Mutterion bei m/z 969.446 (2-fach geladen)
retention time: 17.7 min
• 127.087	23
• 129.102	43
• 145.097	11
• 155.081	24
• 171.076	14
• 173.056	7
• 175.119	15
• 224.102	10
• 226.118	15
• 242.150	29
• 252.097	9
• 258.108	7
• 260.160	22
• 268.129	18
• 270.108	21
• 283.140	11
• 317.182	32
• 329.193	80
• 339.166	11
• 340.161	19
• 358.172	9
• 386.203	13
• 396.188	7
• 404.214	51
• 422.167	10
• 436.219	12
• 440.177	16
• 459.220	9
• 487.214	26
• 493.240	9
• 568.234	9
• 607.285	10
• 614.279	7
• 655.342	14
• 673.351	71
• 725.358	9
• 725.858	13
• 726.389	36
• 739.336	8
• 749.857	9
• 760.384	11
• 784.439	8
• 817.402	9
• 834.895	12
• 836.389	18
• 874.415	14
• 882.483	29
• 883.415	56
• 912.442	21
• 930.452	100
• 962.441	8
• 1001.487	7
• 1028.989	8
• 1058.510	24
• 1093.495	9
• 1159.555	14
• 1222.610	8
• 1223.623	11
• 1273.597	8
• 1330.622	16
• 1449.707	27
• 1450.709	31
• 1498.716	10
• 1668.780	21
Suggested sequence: DGPP[Oxidation]GPAGNTGAP[Oxidation]GSP[Oxidation]GVSGP[Oxidation]K
Probability: 0.75
Precursor neutral mass: 1936.877 Da
Annotated peaks: 127.087: int. GP-CO, 129.102: y1-H2O, 155.081: int. GP, 171.076: int. P[Oxidation]G, 173.056: b2, 226.118: int. GPA, 242.150: y2-H2O, 252.097: b3-H2O, 258.108: int. P[Oxidation]GS, 260.160: y2, 268.129: int. GPP[Oxidation], 270.108: b3, 283.140: int. GPAG, 317.182: y3, 339.166: int. P[Oxidation]GPA, 340.161: int. PAGN, 386.203: y4-H2O, 396.188: int. P[Oxidation]GPAG, 404.214: y4, 422.167: b5-H2O, 436.219: int. PP[Oxidation]GPA, 440.177: b5, 493.240: int. PP[Oxidation]GPAG, 655.342: y7-H2O, 673.351: y7, 749.857: y17^2, 760.384: y8, 817.402: y9, 834.895: y19^2, 874.415: y20-H2O^2, 883.415: y20^2, 912.442: y10-H2O, 930.452: y10, 1001.487: y11, 1058.510: y12, 1159.555: y13, 1273.597: y14, 1330.622: y15, 1498.716: y17, 1668.780: y19

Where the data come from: Derived from Homo sapiens. Digested with trypsin. The data come from Q Exactive.